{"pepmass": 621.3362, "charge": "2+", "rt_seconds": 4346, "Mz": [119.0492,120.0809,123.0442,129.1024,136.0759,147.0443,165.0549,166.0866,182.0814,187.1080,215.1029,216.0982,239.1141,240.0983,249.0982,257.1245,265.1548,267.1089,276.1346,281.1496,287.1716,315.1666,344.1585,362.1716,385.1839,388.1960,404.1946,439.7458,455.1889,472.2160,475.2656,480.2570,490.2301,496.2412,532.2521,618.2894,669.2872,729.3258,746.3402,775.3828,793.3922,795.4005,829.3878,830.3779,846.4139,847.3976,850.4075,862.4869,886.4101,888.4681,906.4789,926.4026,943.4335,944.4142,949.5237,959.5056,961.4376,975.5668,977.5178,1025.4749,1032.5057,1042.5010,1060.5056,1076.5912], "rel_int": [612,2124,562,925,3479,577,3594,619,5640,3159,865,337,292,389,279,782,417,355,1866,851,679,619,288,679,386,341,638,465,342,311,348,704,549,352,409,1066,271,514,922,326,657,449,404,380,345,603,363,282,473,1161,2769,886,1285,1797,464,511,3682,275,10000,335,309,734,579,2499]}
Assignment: EHIRQELAVF
Reliability: secure
Formula: C56H88N16O16 | Error: +1.1 ppm | Bonds covered: 6 of 9 | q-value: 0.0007 | From protein: Talin-1 (TLN1, Q9Y490) | Residues: 2151-2160 | Precursor neutral mass: 1240.658 Da
Fragment annotation:
m/z 977.5178: b8
m/z 906.4789: b7
m/z 1076.5912: b9
m/z 120.0809: Imm-F
m/z 888.4681: b7-H2O
m/z 480.2570: b8-H2O^2
m/z 793.3922: b6
m/z 166.0866: y1
m/z 959.5056: b8-H2O
m/z 949.5237: a8
m/z 265.1548: y2
m/z 267.1089: b2
m/z 388.1960: b6-H2O^2
m/z 775.3828: b6-H2O
m/z 239.1141: a2
m/z 862.4869: y7
m/z 249.0982: b2-H2O
m/z 975.5668: y8
Probable co-eluting peptide: DVFQQQTGGVY, charge 2, m/z 621.29; its peaks: y1 182.0814, b2 215.1029, y2 281.1496, b3 362.1716, b4 490.2301, y5 496.2412, b5 618.2894, b7 847.3976, b9 961.4376, b10 1060.5056

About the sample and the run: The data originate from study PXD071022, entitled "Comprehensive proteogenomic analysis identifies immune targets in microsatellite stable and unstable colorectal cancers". Taxonomy: Homo sapiens. No protease was added before measurement. For these measurements the instrument was Orbitrap Ascend.